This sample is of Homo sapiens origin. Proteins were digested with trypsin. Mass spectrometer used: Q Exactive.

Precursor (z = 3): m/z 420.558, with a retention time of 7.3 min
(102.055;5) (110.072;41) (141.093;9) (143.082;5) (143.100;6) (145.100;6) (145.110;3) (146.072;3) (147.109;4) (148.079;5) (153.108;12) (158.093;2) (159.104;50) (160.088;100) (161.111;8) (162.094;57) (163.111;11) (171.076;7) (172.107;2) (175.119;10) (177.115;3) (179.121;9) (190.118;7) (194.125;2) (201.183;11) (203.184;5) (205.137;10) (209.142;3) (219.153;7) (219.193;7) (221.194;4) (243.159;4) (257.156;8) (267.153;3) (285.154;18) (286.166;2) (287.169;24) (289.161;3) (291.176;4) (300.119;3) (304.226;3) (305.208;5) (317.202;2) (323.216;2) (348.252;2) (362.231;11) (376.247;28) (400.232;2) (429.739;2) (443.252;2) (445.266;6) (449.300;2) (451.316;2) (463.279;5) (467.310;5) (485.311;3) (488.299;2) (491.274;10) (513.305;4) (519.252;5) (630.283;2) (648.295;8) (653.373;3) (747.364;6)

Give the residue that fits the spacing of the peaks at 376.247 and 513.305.
The gap amounts to 137.058; the matching residue is histidine (H) at residue mass 137.059.

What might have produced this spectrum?
[iTRAQ8plex]-AHVENTER
Confidence: almost certain

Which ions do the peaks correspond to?
175.119  y1+
519.252  y4+
648.295  y5+
747.364  y6+
376.247  b1+
513.305  b2+
257.156  b2++
158.093  y1-NH3+
630.283  y5-H2O+
348.252  a1+
485.311  a2+
102.055  Imm-E
110.072  Imm-H